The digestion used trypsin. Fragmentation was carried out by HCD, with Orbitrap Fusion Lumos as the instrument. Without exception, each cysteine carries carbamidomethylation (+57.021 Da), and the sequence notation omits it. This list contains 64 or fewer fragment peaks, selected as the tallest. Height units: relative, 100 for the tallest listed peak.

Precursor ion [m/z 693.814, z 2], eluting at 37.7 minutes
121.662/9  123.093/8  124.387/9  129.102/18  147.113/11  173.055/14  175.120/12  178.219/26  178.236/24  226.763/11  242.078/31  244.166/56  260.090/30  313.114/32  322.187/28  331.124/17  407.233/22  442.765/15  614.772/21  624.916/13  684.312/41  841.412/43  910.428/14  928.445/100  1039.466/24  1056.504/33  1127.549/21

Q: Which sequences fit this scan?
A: DGSAQSGVDYYPK 99%

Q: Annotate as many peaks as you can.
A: 147.11 (y1) | 244.17 (y2) | 407.23 (y3) | 841.41 (y7) | 928.45 (y8) | 1056.50 (y9) | 1127.55 (y10) | 173.06 (b2) | 260.09 (b3) | 331.12 (b4) | 129.10 (y1-H2O) | 910.43 (y8-H2O) | 1039.47 (y9-NH3) | 242.08 (b3-H2O) | 313.11 (b4-H2O)

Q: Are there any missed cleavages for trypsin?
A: None.

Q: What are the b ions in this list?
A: b2, b3 and b4.

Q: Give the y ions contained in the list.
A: y1, y2, y3, y7, y8, y9 and y10.

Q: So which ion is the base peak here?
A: m/z 928.445, ion y8, the last 8 residues (SGVDYYPK), charge 1+.